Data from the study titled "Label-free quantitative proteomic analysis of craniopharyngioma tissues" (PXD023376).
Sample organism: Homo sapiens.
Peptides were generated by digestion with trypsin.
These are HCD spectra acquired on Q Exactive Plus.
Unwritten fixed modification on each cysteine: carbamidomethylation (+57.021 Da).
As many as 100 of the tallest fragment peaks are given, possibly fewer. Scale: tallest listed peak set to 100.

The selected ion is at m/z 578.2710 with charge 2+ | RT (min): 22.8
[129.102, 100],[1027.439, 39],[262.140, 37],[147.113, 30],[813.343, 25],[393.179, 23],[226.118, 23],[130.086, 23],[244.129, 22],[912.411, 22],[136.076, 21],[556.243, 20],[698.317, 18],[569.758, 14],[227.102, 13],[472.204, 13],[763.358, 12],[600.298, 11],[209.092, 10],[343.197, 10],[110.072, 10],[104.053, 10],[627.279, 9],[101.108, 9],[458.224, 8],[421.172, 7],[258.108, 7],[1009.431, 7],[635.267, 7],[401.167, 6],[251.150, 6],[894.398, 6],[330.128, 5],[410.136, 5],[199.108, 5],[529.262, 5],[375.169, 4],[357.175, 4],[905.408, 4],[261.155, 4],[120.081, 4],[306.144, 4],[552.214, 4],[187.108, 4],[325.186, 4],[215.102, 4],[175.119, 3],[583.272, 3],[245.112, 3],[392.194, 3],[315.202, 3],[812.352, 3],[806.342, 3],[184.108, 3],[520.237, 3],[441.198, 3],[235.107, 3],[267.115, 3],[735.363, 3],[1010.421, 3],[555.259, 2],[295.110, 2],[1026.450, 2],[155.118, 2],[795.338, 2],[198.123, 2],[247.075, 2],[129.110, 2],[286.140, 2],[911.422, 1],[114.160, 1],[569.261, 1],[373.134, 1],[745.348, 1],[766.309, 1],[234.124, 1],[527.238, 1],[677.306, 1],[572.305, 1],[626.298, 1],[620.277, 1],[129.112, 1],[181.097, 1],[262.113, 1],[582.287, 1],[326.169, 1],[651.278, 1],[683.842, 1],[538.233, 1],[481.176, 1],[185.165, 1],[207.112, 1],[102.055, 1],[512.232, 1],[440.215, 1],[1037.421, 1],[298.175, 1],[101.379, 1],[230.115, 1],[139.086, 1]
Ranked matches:
1) KDVDAAYMS(+27.99)K: 0.90
Mods: formylation on S9 | Explained intensity: 84% | Cleavages seen: 9 of 9 | Precursor neutral mass: 1154.527 Da | Residues whose order the peaks leave open: none
Annotated peaks: a1 = 101.108 | immonium M = 104.053 | y1-H2O = 129.102 | y1-NH3 = 130.086 | immonium Y = 136.076 | y1 = 147.113 | DV-CO internal = 187.108 | AY-CO internal = 207.112 | DV internal = 215.102 | b2-H2O = 226.118 | b2-NH3 = 227.102 | AY internal = 235.107 | b2 = 244.129 | y2-NH3 = 245.112 | MS(+27.99) internal = 247.075 | DAA internal = 258.108 | y2 = 262.140 | YM-CO internal = 267.115 | VDA internal = 286.140 | YM internal = 295.110 | AAY internal = 306.144 | a3 = 315.202 | b3-H2O = 325.186 | b3-NH3 = 326.169 | DVD internal = 330.128 | b3 = 343.197 | VDAA internal = 357.175 | y3-H2O = 375.169 | y3 = 393.179 | DVDA internal = 401.167 | YMS(+27.99) internal = 410.136 | DAAY internal = 421.172 | b4-H2O = 440.215 | b4-NH3 = 441.198 | b4 = 458.224 | AYMS(+27.99) internal = 481.176 | b5-NH3 = 512.232 | b5 = 529.262 | y4-H2O = 538.233 | y4 = 556.243 | precursor-H2O^2 = 569.261 | precursor-NH3^2 = 569.758 | a6 = 572.305 | b6-H2O = 582.287 | b6-NH3 = 583.272 | b6 = 600.298 | y5 = 627.279 | y6 = 698.317 | a7 = 735.363 | b7-H2O = 745.348 | b7 = 763.358 | y7-H2O = 795.338 | y7 = 813.343 | b8 = 894.398 | y8 = 912.411 | b9 = 1009.431 | y9-NH3 = 1010.421 | y9 = 1027.439